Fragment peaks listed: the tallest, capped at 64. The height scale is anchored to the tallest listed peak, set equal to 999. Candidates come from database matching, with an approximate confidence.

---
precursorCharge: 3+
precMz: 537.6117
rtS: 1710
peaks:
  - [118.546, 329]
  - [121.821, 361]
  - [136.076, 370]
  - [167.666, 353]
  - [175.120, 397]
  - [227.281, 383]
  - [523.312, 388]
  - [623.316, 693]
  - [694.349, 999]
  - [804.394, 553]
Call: KTDSQMLIAGYLDR
How sure: 0.90
Mods: none
Chemical formula: C69H115N19O23S
Calculated mass: 1609.8134 Da
Intensity explained: 62%
Backbone bonds with an ion: 4 of 13
Protein: Type I-B CRISPR-associated protein Cas8b/Csh1 (CPZ25_013985, A0A4P9CAB0)
Organism: Eubacterium maltosivorans
Measured neutral mass: 1609.813 Da
Residues whose order the peaks leave open: K1-L7, G10-D13
Fragment assignments: imm Y = 136.076; y1 = 175.120; y5 = 623.316; y6 = 694.349; b7 = 804.394

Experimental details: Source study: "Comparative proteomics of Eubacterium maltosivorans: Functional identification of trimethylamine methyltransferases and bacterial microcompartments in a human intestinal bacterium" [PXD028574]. This one is from Eubacterium maltosivorans. Proteins were digested with trypsin. The measurements used Orbitrap Exploris 480 as the mass spectrometer and HCD for fragmentation.